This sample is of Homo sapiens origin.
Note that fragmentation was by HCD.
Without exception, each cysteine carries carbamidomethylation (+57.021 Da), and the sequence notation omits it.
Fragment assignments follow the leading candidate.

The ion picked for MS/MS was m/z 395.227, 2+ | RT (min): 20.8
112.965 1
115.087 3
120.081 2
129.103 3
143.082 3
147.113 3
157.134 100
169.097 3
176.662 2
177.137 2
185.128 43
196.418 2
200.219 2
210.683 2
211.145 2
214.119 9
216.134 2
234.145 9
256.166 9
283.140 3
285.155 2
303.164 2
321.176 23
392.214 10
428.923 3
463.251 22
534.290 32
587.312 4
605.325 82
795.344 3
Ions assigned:
m/z 115.087: int AA-CO
m/z 129.103: y1-H2O
m/z 143.082: int AA
m/z 147.113: y1
m/z 157.134: a2
m/z 185.128: b2
m/z 214.119: int AAA
m/z 216.134: y2-H2O
m/z 234.145: y2
m/z 256.166: b3
m/z 285.155: int AAAA
m/z 303.164: y7++
m/z 321.176: y3
m/z 392.214: y4
m/z 463.251: y5
m/z 534.290: y6
m/z 587.312: y7-H2O
m/z 605.325: y7
Leading candidate: ALAAAASSK
P(correct): 99%
Formula: C33H60N10O12
Intensity explained: 93%
Bonds covered: 7 of 8
Stretches of unproven order: A1-L2